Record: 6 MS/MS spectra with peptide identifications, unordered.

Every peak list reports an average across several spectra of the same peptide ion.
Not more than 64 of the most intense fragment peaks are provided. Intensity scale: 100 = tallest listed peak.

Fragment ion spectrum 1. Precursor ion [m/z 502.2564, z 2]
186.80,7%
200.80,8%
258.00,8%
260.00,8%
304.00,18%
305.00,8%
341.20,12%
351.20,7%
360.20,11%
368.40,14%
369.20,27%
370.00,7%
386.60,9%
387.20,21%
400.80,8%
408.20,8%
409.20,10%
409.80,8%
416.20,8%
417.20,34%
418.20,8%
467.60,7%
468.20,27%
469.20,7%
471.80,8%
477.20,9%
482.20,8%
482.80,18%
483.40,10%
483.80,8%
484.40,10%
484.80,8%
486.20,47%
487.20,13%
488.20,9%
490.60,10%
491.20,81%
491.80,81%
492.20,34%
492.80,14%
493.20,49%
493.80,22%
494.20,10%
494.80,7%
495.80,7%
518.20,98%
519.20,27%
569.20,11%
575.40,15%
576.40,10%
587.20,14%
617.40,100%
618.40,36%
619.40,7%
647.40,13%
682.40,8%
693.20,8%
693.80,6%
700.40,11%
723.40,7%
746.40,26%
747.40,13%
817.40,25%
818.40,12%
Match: ADAEVTLER (confidence 0.99)
Mods: none | Monoisotopic mass: 1002.4982 Da
Fragment matches:
186.80,7% unknown
200.80,8% unknown
258.00,8% b3
260.00,8% unknown
304.00,18% y2
305.00,8% unknown
341.20,12% unknown
351.20,7% unknown
360.20,11% unknown
368.40,14% unknown
369.20,27% b4-H2O
370.00,7% unknown
386.60,9% unknown
387.20,21% b4
400.80,8% unknown
408.20,8% unknown
409.20,10% y7 2+
409.80,8% unknown
416.20,8% unknown
417.20,34% y3
418.20,8% y3 M+1
467.60,7% unknown
468.20,27% b5-H2O
469.20,7% unknown
471.80,8% unknown
477.20,9% unknown
482.20,8% unknown
482.80,18% unknown
483.40,10% unknown
483.80,8% unknown
484.40,10% unknown
484.80,8% unknown
486.20,47% b5
487.20,13% b5 M+1
488.20,9% unknown
490.60,10% unknown
491.20,81% unknown
491.80,81% unknown
492.20,34% unknown
492.80,14% unknown
493.20,49% precursor-H2O 2+
493.80,22% unknown
494.20,10% unknown
494.80,7% unknown
495.80,7% unknown
518.20,98% y4
519.20,27% y4 M+1
569.20,11% b6-H2O
575.40,15% unknown
576.40,10% unknown
587.20,14% b6
617.40,100% y5
618.40,36% y5 M+1
619.40,7% unknown
647.40,13% unknown
682.40,8% b7-H2O
693.20,8% unknown
693.80,6% unknown
700.40,11% b7
723.40,7% unknown
746.40,26% y6
747.40,13% y6 M+1
817.40,25% y7
818.40,12% y7 M+1

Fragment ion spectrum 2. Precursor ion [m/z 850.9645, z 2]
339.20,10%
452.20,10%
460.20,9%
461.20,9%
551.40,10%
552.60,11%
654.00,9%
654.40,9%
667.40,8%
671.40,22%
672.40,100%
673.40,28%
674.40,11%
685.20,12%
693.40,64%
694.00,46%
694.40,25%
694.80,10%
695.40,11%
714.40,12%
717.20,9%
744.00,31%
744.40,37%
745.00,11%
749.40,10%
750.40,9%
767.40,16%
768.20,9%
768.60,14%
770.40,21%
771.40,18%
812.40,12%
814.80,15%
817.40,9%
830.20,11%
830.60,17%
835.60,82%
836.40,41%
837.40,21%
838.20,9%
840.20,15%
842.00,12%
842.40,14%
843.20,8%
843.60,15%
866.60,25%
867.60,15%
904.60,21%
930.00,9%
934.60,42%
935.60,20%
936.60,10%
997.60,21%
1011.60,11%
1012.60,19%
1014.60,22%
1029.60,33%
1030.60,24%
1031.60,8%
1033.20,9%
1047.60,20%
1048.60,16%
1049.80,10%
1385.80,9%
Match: DVTPLQIVYPDTALR (confidence 0.99)
Mods: none | Monoisotopic mass: 1699.9145 Da | From protein: Major vault protein (mvp, Q6P3L0)
Fragment matches:
339.20,10% unknown
452.20,10% unknown
460.20,9% y4
461.20,9% unknown
551.40,10% unknown
552.60,11% unknown
654.00,9% unknown
654.40,9% b6
667.40,8% unknown
671.40,22% unknown
672.40,100% y6
673.40,28% y6 M+1
674.40,11% unknown
685.20,12% unknown
693.40,64% y12 2+
694.00,46% unknown
694.40,25% unknown
694.80,10% unknown
695.40,11% unknown
714.40,12% unknown
717.20,9% unknown
744.00,31% unknown
744.40,37% y13 2+
745.00,11% unknown
749.40,10% b7-H2O
750.40,9% unknown
767.40,16% b7
768.20,9% unknown
768.60,14% unknown
770.40,21% unknown
771.40,18% unknown
812.40,12% unknown
814.80,15% unknown
817.40,9% unknown
830.20,11% unknown
830.60,17% unknown
835.60,82% y7
836.40,41% y7 M+1
837.40,21% unknown
838.20,9% unknown
840.20,15% unknown
842.00,12% precursor-H2O 2+
842.40,14% unknown
843.20,8% unknown
843.60,15% unknown
866.60,25% b8
867.60,15% b8 M+1
904.60,21% unknown
930.00,9% unknown
934.60,42% y8
935.60,20% y8 M+1
936.60,10% unknown
997.60,21% unknown
1011.60,11% b9-H2O
1012.60,19% b9-NH3
1014.60,22% unknown
1029.60,33% b9
1030.60,24% unknown
1031.60,8% unknown
1033.20,9% unknown
1047.60,20% y9
1048.60,16% y9 M+1
1049.80,10% unknown
1385.80,9% y12

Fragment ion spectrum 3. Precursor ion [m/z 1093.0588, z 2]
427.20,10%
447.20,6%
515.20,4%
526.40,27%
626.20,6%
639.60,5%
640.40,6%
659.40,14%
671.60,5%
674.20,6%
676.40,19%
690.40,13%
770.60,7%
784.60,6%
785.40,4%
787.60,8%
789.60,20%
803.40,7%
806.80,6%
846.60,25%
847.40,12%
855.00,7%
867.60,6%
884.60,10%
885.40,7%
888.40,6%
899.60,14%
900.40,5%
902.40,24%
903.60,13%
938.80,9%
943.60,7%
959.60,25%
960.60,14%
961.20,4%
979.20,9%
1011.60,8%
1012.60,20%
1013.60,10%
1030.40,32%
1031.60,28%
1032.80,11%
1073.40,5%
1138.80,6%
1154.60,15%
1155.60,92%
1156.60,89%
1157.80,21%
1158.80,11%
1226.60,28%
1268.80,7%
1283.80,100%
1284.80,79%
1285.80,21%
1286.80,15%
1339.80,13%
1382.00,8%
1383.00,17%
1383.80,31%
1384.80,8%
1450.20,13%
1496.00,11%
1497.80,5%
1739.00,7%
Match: IMDQAMLVGAPVIGLNDSGGAR (confidence 0.90)
Mods: none | Monoisotopic mass: 2184.1031 Da
Fragment matches:
427.20,10% unknown
447.20,6% y5
515.20,4% unknown
526.40,27% unknown
626.20,6% unknown
639.60,5% unknown
640.40,6% unknown
659.40,14% y7-NH3
671.60,5% unknown
674.20,6% unknown
676.40,19% y7
690.40,13% b6
770.60,7% unknown
784.60,6% unknown
785.40,4% unknown
787.60,8% unknown
789.60,20% y8
803.40,7% b7
806.80,6% unknown
846.60,25% y9
847.40,12% y9 M+1
855.00,7% unknown
867.60,6% unknown
884.60,10% b8-H2O
885.40,7% unknown
888.40,6% unknown
899.60,14% unknown
900.40,5% unknown
902.40,24% b8
903.60,13% b8 M+1
938.80,9% unknown
943.60,7% unknown
959.60,25% y10 or b9
960.60,14% unknown
961.20,4% unknown
979.20,9% unknown
1011.60,8% unknown
1012.60,20% b10-H2O
1013.60,10% unknown
1030.40,32% b10
1031.60,28% unknown
1032.80,11% unknown
1073.40,5% unknown
1138.80,6% y12-NH3
1154.60,15% unknown
1155.60,92% y12
1156.60,89% unknown
1157.80,21% unknown
1158.80,11% unknown
1226.60,28% y13 or b12
1268.80,7% unknown
1283.80,100% y14
1284.80,79% y14 M+1
1285.80,21% unknown
1286.80,15% unknown
1339.80,13% b13
1382.00,8% unknown
1383.00,17% y15
1383.80,31% unknown
1384.80,8% unknown
1450.20,13% unknown
1496.00,11% y16
1497.80,5% unknown
1739.00,7% b17

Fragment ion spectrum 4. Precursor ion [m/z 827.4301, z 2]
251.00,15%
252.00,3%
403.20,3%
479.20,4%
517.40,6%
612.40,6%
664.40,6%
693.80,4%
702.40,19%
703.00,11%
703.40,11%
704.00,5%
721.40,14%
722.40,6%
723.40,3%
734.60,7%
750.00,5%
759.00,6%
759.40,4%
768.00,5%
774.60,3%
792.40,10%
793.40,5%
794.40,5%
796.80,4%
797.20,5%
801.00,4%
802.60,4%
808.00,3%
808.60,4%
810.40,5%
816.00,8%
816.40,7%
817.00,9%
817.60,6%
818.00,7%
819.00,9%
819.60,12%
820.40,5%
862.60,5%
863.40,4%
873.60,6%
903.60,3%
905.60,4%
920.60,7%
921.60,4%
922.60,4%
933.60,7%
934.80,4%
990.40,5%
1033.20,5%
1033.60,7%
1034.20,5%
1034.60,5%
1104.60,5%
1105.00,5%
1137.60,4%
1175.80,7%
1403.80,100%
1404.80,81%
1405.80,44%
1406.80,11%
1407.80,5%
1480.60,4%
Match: HIPMAALQAGFNVER (confidence 0.99)
Mods: none | Monoisotopic mass: 1652.8457 Da
Fragment matches:
251.00,15% unknown
252.00,3% unknown
403.20,3% y3
479.20,4% b4
517.40,6% y4
612.40,6% unknown
664.40,6% y5
693.80,4% unknown
702.40,19% y13 2+
703.00,11% unknown
703.40,11% unknown
704.00,5% unknown
721.40,14% y6
722.40,6% y6 M+1
723.40,3% unknown
734.60,7% b7
750.00,5% unknown
759.00,6% y14 2+
759.40,4% unknown
768.00,5% unknown
774.60,3% unknown
792.40,10% y7
793.40,5% y7 M+1
794.40,5% unknown
796.80,4% unknown
797.20,5% unknown
801.00,4% unknown
802.60,4% unknown
808.00,3% unknown
808.60,4% unknown
810.40,5% unknown
816.00,8% unknown
816.40,7% unknown
817.00,9% unknown
817.60,6% unknown
818.00,7% unknown
819.00,9% unknown
819.60,12% unknown
820.40,5% unknown
862.60,5% b8
863.40,4% unknown
873.60,6% unknown
903.60,3% y8-NH3
905.60,4% a9
920.60,7% y8
921.60,4% y8 M+1
922.60,4% unknown
933.60,7% b9
934.80,4% unknown
990.40,5% unknown
1033.20,5% unknown
1033.60,7% y9
1034.20,5% unknown
1034.60,5% unknown
1104.60,5% y10
1105.00,5% unknown
1137.60,4% b11
1175.80,7% y11
1403.80,100% y13
1404.80,81% y13 M+1
1405.80,44% unknown
1406.80,11% unknown
1407.80,5% unknown
1480.60,4% unknown

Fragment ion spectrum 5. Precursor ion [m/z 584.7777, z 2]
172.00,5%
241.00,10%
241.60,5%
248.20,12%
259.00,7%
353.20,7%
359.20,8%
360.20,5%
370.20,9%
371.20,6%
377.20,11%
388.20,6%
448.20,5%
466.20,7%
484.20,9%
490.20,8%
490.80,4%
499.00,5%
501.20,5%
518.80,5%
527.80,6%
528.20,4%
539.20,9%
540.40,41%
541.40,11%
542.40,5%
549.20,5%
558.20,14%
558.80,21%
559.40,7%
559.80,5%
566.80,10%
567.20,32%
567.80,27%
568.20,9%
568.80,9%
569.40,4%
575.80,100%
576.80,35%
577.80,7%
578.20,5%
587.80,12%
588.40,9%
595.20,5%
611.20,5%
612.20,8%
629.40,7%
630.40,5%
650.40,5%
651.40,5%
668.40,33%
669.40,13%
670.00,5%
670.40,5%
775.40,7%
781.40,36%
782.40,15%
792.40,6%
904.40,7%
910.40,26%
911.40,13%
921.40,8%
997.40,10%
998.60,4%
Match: NGSELQYETK (confidence 0.99)
Mods: none | Monoisotopic mass: 1167.5408 Da
Fragment matches:
172.00,5% b2
241.00,10% b3-H2O
241.60,5% unknown
248.20,12% y2
259.00,7% b3
353.20,7% unknown
359.20,8% y3-H2O
360.20,5% unknown
370.20,9% b4-H2O
371.20,6% unknown
377.20,11% y3
388.20,6% b4
448.20,5% unknown
466.20,7% unknown
484.20,9% b5-NH3
490.20,8% y8-H2O 2+
490.80,4% unknown
499.00,5% unknown
501.20,5% b5
518.80,5% unknown
527.80,6% y9 2+
528.20,4% unknown
539.20,9% unknown
540.40,41% y4
541.40,11% y4 M+1
542.40,5% unknown
549.20,5% unknown
558.20,14% unknown
558.80,21% unknown
559.40,7% unknown
559.80,5% unknown
566.80,10% unknown
567.20,32% unknown
567.80,27% unknown
568.20,9% unknown
568.80,9% unknown
569.40,4% unknown
575.80,100% precursor-H2O 2+
576.80,35% unknown
577.80,7% unknown
578.20,5% unknown
587.80,12% unknown
588.40,9% unknown
595.20,5% unknown
611.20,5% b6-H2O
612.20,8% b6-NH3
629.40,7% b6
630.40,5% unknown
650.40,5% y5-H2O
651.40,5% unknown
668.40,33% y5
669.40,13% y5 M+1
670.00,5% unknown
670.40,5% unknown
775.40,7% b7-NH3
781.40,36% y6
782.40,15% y6 M+1
792.40,6% b7
904.40,7% b8-NH3
910.40,26% y7
911.40,13% y7 M+1
921.40,8% b8
997.40,10% y8
998.60,4% y8 M+1

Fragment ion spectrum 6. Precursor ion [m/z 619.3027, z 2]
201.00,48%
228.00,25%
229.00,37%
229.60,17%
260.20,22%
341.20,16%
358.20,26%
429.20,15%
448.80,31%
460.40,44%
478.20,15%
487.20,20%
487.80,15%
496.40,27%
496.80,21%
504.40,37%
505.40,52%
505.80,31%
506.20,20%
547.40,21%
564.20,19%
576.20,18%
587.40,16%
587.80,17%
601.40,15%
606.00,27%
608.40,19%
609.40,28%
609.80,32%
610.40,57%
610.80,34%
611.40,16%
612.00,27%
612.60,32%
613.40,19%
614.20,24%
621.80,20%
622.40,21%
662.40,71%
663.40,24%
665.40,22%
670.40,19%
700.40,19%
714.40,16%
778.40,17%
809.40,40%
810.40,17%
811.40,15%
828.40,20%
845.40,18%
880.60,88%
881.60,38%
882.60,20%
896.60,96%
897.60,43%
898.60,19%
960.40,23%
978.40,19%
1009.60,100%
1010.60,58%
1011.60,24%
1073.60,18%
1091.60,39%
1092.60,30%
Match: DIEAM(+15.99)DSSILK (confidence 0.99)
Mods: oxidation on M5 | Monoisotopic mass: 1236.5908 Da
Fragment matches:
201.00,48% unknown
228.00,25% unknown
229.00,37% unknown
229.60,17% unknown
260.20,22% y2
341.20,16% unknown
358.20,26% b3
429.20,15% b4
448.80,31% unknown
460.40,44% y4
478.20,15% unknown
487.20,20% unknown
487.80,15% unknown
496.40,27% unknown
496.80,21% unknown
504.40,37% unknown
505.40,52% y9 2+
505.80,31% unknown
506.20,20% unknown
547.40,21% y5
564.20,19% unknown
576.20,18% b5
587.40,16% unknown
587.80,17% unknown
601.40,15% unknown
606.00,27% unknown
608.40,19% unknown
609.40,28% unknown
609.80,32% unknown
610.40,57% precursor-H2O 2+
610.80,34% unknown
611.40,16% unknown
612.00,27% unknown
612.60,32% unknown
613.40,19% unknown
614.20,24% unknown
621.80,20% unknown
622.40,21% unknown
662.40,71% y6
663.40,24% y6 M+1
665.40,22% unknown
670.40,19% unknown
700.40,19% unknown
714.40,16% unknown
778.40,17% b7
809.40,40% y7
810.40,17% y7 M+1
811.40,15% unknown
828.40,20% unknown
845.40,18% unknown
880.60,88% y8
881.60,38% y8 M+1
882.60,20% unknown
896.60,96% unknown
897.60,43% unknown
898.60,19% unknown
960.40,23% b9-H2O
978.40,19% b9
1009.60,100% y9
1010.60,58% y9 M+1
1011.60,24% unknown
1073.60,18% b10-H2O
1091.60,39% b10
1092.60,30% b10 M+1

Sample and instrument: organism=Danio rerio. Fragmented using CID. Expect fragment mass errors of up to 0.5 m/z.